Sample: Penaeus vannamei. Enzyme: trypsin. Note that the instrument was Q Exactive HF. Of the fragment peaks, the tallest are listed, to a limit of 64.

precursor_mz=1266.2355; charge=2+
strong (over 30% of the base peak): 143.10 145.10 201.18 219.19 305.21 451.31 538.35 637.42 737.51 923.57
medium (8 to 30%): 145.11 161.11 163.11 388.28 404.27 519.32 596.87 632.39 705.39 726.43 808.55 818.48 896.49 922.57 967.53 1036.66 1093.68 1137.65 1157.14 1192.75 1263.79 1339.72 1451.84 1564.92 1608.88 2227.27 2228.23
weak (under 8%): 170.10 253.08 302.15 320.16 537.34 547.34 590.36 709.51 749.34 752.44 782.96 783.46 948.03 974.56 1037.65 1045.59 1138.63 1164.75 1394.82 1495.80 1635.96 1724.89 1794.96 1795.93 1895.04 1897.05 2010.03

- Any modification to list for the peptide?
  Modified: yes (an iTRAQ 8-plex tag on the N-terminus, an iTRAQ 8-plex tag on K1 and an iTRAQ 8-plex tag on K17).

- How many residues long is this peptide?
  It contains 17 residues.

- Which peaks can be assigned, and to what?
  [(451.31, "y1 +K(itraq8)"), (538.35, "y2 +S"), (637.42, "y3 +V"), (752.44, "y4 +D"), (896.49, "y6 +GS"), (967.53, "y7 +A"), (1137.65, "y9 +GI"), (1339.72, "y11 +AM"), (1495.80, "y13 +GV"), (1608.88, "y14 +I"), (1794.96, "y16 +AD"), (737.51, "b1 +(itraq8)-K(itraq8)"), (808.55, "b2 +A"), (923.57, "b3 +D"), (1036.66, "b4 +I"), (1093.68, "b5 +G"), (1192.75, "b6 +V"), (1263.79, "b7 +A"), (1394.82, "b8 +M"), (1451.84, "b9 +G"), (726.43, "b9 2+"), (1564.92, "b10 +I"), (782.96, "b10 2+"), (1635.96, "b11 +A"), (818.48, "b11 2+"), (1895.04, "b14 +GSD"), (948.03, "b14 2+"), (709.51, "a1"), (1164.75, "a6"), (302.15, "VAM internal"), (305.21, "tag ion"), (783.46, "b10 2+ isotope")]

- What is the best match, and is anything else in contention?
  - (itraq8)-K(itraq8)ADIGVAMGIAGSDVSK(itraq8)	confident

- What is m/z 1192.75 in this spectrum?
  For m/z 1192.75, the assignment is b6: the first 6 residues (KADIGV), charge 1+.

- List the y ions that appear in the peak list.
  y1, y2, y3, y4, y6, y7, y9, y11, y13, y14 and y16.

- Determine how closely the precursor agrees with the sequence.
  That is an error of +0.3 ppm, since the calculated m/z is 1266.2351.